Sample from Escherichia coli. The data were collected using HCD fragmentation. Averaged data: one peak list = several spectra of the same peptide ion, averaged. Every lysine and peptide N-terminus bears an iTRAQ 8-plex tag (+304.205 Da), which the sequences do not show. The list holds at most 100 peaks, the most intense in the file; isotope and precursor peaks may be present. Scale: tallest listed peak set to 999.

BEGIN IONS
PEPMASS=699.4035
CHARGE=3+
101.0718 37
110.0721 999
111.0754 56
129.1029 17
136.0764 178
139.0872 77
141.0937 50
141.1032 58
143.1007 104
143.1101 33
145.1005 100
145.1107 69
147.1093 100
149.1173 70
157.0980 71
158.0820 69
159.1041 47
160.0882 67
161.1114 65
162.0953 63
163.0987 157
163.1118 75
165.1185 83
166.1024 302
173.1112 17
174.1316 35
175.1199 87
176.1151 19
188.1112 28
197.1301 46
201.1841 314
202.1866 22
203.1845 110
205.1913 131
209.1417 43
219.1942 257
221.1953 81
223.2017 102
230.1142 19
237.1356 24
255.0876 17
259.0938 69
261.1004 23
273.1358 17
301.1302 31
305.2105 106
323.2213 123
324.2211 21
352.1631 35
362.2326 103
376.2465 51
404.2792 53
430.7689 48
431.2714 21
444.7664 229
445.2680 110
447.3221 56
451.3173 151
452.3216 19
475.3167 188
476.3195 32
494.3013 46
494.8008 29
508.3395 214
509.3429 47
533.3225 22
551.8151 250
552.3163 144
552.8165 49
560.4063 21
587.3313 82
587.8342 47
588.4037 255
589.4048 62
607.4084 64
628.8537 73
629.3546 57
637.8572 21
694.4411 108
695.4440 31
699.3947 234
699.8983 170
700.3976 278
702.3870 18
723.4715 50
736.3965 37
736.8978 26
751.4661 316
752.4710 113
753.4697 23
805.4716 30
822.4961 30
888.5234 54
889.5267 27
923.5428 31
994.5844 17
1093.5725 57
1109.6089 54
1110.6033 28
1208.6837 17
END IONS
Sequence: GIIYHVDATQSVGK
Match confidence: near certain, 99%
Alternatives: nothing close
Molecular formula: C80[13C]14H154N24[15N]2O27
Calculated mass: 2095.1887 Da
Bond coverage: 13 of 13
Protein: Cysteine desulfurase IscS (iscS, P0A6B7)
Residues: 174-187
Species: Escherichia coli
Order not fixed by the main ion series: none
Matched peaks:
* 101.0718 = Q immonium
* 110.0721 = H immonium
* 111.0754 = H immonium iso1
* 129.1029 = internal-VG-CO
* 136.0764 = Y immonium
* 157.0980 = internal-VG
* 209.1417 = internal-HV-CO
* 230.1142 = internal-TQ
* 237.1356 = internal-HV
* 273.1358 = internal-YH-CO
* 301.1302 = internal-YH
* 305.2105 = intact tag
* 352.1631 = internal-HVD
* 362.2326 = b1
* 444.7664 = b5^2
* 445.2680 = b5^2 iso1
* 447.3221 = a2
* 451.3173 = y1
* 452.3216 = y1 iso1
* 475.3167 = b2
* 476.3195 = b2 iso1
* 494.3013 = b6^2
* 494.8008 = b6^2 iso1
* 508.3395 = y2
* 509.3429 = y2 iso1
* 551.8151 = b7^2
* 552.3163 = b7^2 iso1
* 552.8165 = b7^2 iso2
* 560.4063 = a3
* 587.3313 = b8^2
* 587.8342 = b8^2 iso1
* 588.4037 = b3
* 589.4048 = y3-H2O
* 607.4084 = y3
* 628.8537 = b9-H2O^2
* 629.3546 = b9-H2O^2 iso1
* 637.8572 = b9^2
* 694.4411 = y4
* 695.4440 = y4 iso1
* 699.3947 = prec^3
* 723.4715 = a4
* 736.3965 = b11-H2O^2
* 736.8978 = b11-H2O^2 iso1
* 751.4661 = b4
* 752.4710 = b4 iso1
* 753.4697 = b4 iso2
* 805.4716 = y5-NH3
* 822.4961 = y5
* 888.5234 = b5
* 889.5267 = b5 iso1
* 923.5428 = y6
* 994.5844 = y7
* 1109.6089 = y8
* 1110.6033 = y8 iso1
* 1208.6837 = y9